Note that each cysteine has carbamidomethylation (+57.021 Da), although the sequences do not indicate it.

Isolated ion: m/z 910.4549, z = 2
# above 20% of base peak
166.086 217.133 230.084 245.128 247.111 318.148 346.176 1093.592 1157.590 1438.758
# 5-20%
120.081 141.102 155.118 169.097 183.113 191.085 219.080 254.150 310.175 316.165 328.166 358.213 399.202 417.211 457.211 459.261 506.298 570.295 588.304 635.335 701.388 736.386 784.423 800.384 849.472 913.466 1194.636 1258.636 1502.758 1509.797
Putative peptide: VM[Oxidation]APFTPFLTELM[Oxidation]YK [very strong, 99%]
Elemental formula: C86H130N16O23S2 | Calculated mass: 1818.8936 Da | Precursor error: +0.9 ppm | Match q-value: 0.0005 | Stretches of unproven order: V1-M2, P4-F5, P7-F8, T10-E11, Y14-K15
Assigned peaks:
247.111,b2
1093.592,y9-CH4SO
1157.590,y9
318.148,b3
346.176,internal PFT
1438.758,y12-CH4SO
328.166,internal PFT-H2O
570.295,y4
254.150,b3-CH4SO
120.081,immonium F
457.211,y3
913.466,y7
800.384,y6
1502.758,y12
1194.636,y10-CH4SO
183.113,b2-CH4SO
736.386,y6-CH4SO
1258.636,y10
588.304,internal PFLTE
310.175,y2
358.213,internal PFL
701.388,internal PFLTEL
506.298,y4-CH4SO
849.472,y7-CH4SO
417.211,internal APFT
459.261,internal TPFL
635.335,y5-CH4SO
1509.797,y13-CH4SO
316.165,internal APF

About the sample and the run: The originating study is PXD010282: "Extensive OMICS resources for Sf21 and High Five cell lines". The study covers Spodoptera frugiperda and Trichoplusia ni. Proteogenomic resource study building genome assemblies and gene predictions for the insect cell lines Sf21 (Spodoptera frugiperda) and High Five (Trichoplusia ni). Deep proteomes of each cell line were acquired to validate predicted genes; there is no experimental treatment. Experimental condition: strain: Sf21; material: cells; extract: tryptic peptides, high pH reversed-phase prefractionated; method: MaxQuant Andromeda peak list, HCD FTMS. Proteolysis: trypsin. Processing: isotope clusters collapsed and converted to charge 1; other peaks left as measured.